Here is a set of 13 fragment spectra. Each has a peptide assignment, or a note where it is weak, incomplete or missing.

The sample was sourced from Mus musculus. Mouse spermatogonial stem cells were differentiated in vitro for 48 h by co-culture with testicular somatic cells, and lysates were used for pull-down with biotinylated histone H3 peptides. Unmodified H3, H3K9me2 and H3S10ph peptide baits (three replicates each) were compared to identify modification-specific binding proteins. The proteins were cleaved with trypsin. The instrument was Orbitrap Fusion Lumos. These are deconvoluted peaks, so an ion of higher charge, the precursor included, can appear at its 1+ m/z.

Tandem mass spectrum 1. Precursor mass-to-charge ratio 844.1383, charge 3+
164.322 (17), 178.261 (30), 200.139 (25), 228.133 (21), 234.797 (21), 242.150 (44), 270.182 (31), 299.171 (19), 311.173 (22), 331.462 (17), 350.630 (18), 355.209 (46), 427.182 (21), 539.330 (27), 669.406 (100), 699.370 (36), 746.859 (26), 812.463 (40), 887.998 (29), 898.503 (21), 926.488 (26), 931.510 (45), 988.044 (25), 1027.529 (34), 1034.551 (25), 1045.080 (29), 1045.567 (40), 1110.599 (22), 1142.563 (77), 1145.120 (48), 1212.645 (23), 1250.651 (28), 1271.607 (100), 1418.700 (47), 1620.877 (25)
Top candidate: IQSLNLSGLQLLSEHLDPNLLGR - 90%
Observed mass: 2529.393 Da
Fragment ions:
mz,ion
242.150,b2
299.171,internal-GLQ
311.173,b3-18
669.406,b6
887.998,y16^2
931.510,b17^2
988.044,y18^2
1045.080,y19^2
1145.120,y21^2
1250.651,y11

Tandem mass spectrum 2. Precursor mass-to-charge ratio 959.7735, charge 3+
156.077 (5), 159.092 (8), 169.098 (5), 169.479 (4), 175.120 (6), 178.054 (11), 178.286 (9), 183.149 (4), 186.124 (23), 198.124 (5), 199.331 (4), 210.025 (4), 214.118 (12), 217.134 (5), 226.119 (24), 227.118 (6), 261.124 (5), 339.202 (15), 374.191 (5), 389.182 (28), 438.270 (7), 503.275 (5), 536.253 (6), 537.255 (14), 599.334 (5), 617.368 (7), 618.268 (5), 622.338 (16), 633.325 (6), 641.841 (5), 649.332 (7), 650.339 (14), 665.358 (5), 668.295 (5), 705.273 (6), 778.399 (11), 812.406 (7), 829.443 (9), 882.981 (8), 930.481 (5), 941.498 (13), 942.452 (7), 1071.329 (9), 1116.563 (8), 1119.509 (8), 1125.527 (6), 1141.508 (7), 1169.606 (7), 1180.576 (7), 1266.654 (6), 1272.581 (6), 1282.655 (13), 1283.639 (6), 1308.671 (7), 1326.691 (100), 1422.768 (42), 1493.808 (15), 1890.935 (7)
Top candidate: no reliable match
Observed mass: 2876.299 Da

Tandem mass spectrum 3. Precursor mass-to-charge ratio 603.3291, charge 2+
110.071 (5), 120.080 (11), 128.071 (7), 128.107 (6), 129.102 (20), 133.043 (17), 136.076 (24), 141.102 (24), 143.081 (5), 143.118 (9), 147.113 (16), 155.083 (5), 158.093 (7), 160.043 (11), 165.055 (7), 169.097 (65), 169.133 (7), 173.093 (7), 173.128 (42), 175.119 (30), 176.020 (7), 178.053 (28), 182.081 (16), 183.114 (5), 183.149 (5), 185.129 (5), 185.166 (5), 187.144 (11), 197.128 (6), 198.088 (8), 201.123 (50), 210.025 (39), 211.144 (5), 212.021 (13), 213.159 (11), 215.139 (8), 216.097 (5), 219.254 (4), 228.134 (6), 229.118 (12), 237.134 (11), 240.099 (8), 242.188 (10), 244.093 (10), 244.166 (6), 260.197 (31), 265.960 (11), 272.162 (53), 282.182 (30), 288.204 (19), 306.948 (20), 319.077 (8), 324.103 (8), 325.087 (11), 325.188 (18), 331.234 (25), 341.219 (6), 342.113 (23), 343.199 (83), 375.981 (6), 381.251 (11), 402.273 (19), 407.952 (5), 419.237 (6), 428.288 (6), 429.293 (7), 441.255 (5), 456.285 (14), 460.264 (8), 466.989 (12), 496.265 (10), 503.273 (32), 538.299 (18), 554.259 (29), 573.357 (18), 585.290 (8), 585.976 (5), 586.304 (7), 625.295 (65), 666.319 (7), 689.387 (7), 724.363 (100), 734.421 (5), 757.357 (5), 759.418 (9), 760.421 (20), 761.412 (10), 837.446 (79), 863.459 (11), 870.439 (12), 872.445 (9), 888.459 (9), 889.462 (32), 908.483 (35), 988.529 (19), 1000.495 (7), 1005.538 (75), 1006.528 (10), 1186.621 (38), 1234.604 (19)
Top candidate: VTPAIVAYSER - 98%
Observed mass: 1204.644 Da
Fragment ions:
mz,ion
136.076,immonium Y
158.093,y1-17
173.128,a2
175.119,y1
183.114,b2-18
201.123,b2
282.182,internal-PAI
381.251,internal-PAIV
503.273,y9^2
554.259,y4
625.295,y5
724.363,y6
837.446,y7
908.483,y8
1005.538,y9

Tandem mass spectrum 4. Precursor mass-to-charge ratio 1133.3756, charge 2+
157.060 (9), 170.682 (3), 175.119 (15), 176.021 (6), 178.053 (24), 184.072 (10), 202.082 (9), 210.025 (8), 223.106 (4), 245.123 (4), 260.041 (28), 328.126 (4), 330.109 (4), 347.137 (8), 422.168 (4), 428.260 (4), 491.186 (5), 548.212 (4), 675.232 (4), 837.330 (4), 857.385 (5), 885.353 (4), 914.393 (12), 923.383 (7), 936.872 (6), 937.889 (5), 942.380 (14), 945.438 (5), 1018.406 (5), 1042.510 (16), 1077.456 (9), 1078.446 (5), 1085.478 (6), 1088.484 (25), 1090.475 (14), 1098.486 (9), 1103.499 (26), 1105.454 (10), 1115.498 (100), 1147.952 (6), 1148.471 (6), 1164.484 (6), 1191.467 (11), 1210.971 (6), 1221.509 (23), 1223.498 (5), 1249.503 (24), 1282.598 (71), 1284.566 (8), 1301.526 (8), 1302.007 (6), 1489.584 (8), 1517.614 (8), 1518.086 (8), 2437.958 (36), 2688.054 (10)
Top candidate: unknown
Observed mass: 2264.737 Da

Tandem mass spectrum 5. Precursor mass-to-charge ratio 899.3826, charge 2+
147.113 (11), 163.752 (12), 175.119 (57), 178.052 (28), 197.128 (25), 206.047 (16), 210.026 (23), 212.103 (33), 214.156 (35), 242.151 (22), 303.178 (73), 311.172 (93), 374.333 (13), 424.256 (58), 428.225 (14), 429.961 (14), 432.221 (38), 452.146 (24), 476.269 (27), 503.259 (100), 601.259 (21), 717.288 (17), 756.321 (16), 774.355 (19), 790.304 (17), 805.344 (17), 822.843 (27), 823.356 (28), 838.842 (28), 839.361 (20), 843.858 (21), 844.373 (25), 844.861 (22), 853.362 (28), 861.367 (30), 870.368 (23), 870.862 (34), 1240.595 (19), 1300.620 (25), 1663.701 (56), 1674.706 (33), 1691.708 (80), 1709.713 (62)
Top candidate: unknown
Observed mass: 1796.751 Da

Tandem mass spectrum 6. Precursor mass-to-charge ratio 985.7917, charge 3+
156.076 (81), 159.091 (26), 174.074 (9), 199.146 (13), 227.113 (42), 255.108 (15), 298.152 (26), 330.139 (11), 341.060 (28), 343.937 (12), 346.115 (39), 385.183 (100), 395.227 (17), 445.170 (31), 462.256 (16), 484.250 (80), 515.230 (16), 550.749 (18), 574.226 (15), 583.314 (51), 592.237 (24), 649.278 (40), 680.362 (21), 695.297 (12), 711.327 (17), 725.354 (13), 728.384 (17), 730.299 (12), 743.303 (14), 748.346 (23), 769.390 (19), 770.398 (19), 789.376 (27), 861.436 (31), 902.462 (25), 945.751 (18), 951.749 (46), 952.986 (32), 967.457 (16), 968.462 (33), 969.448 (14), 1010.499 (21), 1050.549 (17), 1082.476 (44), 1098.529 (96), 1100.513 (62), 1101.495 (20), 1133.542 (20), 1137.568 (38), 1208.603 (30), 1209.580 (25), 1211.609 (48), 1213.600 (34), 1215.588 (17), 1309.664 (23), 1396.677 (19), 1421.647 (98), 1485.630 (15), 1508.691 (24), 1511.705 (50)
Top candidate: QQGHFNSMVALAYSPDGQYIVTGGDDGK - 90%
Observed mass: 2954.353 Da
Fragment ions:
mz,ion
515.230,b9^2
550.749,b10^2
649.278,y7
695.297,b6-17
711.327,y14^2
748.346,y8
861.436,y9
1082.476,b10-18
1100.513,b10
1209.580,y12
1213.600,b11
1421.647,y14
1508.691,y15

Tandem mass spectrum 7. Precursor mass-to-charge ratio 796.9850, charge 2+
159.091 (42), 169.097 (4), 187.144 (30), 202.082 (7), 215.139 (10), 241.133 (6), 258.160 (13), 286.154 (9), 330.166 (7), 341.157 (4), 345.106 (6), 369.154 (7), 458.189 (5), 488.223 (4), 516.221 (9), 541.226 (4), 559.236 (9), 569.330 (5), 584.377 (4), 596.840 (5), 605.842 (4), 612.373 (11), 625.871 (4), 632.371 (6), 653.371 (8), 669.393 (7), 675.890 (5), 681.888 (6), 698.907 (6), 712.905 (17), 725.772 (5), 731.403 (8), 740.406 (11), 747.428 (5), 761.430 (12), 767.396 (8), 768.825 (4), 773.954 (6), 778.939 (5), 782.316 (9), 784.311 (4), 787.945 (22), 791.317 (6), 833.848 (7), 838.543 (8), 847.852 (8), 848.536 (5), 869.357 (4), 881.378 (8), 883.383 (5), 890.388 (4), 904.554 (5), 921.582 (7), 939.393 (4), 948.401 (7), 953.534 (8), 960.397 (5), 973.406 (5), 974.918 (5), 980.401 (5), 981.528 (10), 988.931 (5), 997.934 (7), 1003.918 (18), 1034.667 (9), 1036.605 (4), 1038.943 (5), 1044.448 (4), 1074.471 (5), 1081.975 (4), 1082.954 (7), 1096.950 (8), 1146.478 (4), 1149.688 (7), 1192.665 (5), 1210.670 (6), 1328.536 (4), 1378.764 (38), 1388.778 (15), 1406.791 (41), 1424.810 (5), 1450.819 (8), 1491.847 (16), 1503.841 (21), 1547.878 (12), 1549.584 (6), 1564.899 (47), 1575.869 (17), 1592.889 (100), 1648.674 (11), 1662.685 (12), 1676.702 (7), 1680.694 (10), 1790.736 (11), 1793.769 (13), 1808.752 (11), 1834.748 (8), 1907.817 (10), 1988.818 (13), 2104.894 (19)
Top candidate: no peptide assigned
Observed mass: 1591.955 Da

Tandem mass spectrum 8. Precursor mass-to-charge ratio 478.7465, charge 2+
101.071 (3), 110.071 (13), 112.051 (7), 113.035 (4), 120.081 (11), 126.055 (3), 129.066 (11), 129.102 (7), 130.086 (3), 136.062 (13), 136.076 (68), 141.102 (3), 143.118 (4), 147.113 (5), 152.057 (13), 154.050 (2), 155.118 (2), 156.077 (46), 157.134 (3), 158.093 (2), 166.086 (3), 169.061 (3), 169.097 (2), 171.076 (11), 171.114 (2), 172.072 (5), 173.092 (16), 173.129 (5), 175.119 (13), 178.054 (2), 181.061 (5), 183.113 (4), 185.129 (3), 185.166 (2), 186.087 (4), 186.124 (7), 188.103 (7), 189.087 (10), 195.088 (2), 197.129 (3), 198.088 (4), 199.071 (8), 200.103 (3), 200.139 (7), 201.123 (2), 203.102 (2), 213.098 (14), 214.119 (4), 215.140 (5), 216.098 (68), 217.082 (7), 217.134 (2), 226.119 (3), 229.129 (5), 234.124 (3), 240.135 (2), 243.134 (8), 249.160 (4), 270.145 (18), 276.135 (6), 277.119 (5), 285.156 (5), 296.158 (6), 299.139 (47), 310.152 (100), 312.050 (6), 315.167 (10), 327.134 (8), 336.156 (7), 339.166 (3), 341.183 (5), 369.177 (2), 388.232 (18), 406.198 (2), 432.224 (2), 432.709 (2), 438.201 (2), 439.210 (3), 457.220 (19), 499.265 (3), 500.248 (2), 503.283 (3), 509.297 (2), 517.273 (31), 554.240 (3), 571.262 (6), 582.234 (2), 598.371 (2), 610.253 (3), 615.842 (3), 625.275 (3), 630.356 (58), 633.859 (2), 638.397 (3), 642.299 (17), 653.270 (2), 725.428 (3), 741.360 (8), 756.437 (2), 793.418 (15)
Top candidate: YYIEAAAR - 85% or something unlisted - 15%
Observed mass: 955.478 Da
Fragment ions:
mz,ion
136.076,immonium Y
158.093,y1-17
175.119,y1
214.119,internal-AAA
229.129,y2-17
299.139,a2
327.134,b2
388.232,y4
406.198,internal-YIE
499.265,y5-18
500.248,y5-17
517.273,y5
630.356,y6
793.418,y7

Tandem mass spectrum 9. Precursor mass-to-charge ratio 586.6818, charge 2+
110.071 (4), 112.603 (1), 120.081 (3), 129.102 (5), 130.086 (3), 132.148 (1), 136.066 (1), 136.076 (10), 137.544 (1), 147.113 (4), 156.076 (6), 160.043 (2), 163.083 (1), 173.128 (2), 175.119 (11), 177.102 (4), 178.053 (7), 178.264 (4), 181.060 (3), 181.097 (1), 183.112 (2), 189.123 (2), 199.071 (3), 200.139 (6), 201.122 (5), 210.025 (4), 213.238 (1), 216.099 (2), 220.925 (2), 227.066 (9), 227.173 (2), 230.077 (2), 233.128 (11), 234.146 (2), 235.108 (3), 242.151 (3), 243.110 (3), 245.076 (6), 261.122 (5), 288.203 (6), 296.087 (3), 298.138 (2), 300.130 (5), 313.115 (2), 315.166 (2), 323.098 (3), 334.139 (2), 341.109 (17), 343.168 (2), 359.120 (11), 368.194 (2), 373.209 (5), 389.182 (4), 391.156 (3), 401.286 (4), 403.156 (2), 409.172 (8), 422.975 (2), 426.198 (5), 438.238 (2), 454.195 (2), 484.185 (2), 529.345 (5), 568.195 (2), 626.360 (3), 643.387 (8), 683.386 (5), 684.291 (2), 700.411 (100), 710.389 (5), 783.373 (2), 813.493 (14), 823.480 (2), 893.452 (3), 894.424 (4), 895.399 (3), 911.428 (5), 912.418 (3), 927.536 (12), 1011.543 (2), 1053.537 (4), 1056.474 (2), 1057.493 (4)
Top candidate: no peptide assigned
Observed mass: 1171.349 Da

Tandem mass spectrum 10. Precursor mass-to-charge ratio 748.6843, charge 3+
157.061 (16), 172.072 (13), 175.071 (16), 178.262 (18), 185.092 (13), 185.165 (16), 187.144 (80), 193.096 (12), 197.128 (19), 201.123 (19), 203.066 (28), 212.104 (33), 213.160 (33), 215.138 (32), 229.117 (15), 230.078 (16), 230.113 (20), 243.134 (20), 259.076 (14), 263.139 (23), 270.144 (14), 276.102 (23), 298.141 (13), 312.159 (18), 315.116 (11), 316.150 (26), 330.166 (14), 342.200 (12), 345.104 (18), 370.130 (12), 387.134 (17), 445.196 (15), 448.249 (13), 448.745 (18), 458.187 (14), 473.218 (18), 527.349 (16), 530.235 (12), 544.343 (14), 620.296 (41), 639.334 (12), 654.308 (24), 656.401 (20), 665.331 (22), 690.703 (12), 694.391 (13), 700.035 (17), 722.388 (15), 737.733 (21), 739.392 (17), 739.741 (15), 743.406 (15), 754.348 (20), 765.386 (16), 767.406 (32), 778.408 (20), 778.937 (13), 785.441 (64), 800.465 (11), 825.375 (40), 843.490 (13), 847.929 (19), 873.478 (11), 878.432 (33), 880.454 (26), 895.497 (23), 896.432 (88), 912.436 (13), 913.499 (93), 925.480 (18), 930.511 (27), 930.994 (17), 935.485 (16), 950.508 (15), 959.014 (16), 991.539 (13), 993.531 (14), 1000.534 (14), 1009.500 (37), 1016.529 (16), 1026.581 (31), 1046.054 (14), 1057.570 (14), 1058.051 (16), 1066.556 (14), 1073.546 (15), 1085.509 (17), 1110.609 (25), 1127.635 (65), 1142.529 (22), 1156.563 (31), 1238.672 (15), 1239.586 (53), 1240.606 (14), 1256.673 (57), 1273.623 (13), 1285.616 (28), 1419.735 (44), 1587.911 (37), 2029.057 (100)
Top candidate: unassigned
Observed mass: 2243.031 Da

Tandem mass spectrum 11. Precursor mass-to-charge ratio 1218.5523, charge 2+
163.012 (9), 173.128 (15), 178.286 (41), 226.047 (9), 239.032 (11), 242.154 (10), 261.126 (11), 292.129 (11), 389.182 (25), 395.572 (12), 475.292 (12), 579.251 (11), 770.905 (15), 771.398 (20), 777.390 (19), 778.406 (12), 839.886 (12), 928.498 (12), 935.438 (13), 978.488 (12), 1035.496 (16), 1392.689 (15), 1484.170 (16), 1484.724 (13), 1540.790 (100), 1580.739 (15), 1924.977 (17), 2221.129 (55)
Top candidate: unassigned
Observed mass: 2435.090 Da

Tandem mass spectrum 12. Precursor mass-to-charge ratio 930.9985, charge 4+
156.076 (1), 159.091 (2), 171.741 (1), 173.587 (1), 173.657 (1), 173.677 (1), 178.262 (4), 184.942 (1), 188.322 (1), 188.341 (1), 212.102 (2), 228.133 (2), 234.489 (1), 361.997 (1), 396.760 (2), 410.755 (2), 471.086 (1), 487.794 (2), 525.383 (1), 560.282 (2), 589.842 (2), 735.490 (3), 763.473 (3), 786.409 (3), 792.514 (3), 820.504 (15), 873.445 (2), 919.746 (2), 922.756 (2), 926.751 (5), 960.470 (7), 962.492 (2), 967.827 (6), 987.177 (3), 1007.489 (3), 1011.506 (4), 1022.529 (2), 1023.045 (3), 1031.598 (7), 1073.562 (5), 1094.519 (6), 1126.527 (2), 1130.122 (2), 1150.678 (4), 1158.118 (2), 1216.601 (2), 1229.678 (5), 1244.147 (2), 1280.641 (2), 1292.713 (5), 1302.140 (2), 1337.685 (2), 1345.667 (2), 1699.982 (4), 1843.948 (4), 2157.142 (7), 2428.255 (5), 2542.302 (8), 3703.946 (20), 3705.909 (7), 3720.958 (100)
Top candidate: unassigned
Observed mass: 3719.965 Da

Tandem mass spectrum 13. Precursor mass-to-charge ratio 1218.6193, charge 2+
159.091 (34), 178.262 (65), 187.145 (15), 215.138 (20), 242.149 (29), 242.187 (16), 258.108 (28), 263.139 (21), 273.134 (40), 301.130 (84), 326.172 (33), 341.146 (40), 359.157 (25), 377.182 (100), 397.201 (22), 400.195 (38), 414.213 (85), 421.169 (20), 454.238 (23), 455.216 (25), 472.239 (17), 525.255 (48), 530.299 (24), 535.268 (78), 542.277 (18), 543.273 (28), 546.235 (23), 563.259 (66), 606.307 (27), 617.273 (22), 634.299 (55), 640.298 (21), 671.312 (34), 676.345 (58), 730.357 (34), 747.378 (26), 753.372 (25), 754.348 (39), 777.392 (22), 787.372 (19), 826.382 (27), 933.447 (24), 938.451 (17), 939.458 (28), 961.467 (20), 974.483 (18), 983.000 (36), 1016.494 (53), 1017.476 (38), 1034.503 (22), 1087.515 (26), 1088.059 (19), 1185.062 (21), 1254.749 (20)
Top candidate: no confident match
Observed mass: 2435.224 Da